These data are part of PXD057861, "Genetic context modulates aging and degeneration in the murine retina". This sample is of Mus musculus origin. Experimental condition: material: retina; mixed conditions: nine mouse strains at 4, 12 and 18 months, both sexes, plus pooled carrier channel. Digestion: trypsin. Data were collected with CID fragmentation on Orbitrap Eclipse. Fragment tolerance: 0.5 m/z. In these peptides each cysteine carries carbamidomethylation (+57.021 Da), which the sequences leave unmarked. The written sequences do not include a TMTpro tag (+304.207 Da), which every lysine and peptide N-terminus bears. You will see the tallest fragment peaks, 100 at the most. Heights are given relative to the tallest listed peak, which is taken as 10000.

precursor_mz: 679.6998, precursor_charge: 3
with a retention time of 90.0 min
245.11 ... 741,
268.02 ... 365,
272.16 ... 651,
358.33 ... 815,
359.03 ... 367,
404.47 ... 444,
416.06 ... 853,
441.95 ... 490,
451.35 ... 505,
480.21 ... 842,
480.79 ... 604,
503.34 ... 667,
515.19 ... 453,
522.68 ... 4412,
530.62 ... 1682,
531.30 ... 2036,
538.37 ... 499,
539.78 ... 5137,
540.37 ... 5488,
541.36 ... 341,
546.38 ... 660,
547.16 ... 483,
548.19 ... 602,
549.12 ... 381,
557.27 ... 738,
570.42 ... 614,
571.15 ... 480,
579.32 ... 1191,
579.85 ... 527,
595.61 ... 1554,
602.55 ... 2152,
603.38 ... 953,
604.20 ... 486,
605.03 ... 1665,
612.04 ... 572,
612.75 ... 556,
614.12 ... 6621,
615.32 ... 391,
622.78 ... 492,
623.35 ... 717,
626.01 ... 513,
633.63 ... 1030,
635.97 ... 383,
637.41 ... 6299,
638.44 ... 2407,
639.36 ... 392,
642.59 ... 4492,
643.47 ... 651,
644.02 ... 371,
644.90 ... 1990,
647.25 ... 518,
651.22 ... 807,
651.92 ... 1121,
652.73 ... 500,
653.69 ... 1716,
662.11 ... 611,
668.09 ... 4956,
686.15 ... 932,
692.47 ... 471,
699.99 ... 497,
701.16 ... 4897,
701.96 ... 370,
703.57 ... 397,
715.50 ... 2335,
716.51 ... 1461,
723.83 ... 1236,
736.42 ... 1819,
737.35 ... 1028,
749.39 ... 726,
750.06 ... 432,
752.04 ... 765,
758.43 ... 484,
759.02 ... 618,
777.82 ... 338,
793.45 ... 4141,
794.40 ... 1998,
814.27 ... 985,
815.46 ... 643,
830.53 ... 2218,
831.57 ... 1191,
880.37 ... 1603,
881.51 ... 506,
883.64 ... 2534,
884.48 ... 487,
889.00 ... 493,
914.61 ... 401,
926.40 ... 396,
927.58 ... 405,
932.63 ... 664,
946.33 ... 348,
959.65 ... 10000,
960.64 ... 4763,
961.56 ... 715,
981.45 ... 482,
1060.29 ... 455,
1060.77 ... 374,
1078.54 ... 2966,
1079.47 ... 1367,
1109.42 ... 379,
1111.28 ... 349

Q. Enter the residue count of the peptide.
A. 16 residues.

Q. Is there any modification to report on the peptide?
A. Modifications to report: none.

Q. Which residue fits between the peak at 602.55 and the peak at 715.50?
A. Here the gap is 112.95, a match for leucine or isoleucine (L/I) with its residue mass of 113.08.

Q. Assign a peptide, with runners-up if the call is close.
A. VVVLDEPTSGVDPYSR [high, 99%]

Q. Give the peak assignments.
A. y5 637.41 | y6 736.42 | y7 793.45 | y8 880.37 | y9 981.45 | y10 1078.54 | y10²⁺ 539.78 | b1 404.47 | b2 503.34 | b3 602.55 | b4 715.50 | b5 830.53 | b6 959.65 | b8²⁺ 579.32 | b10²⁺ 651.22 | b11²⁺ 701.16 | b9-H2O²⁺ 614.12 | b10-H2O²⁺ 642.59 | b3+i 603.38 | y5+i 638.44 | y6+i 737.35 | y7+i 794.40 | b5+i 831.57 | y8+i 881.51 | b6+i 960.64 | y10+i 1079.47

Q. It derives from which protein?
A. Retinal-specific phospholipid-transporting ATPase ABCA4 (Abca4, O35600), residues 1082 to 1097.

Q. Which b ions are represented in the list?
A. b1, b2, b3, b4, b5, b6, b8, b10 and b11.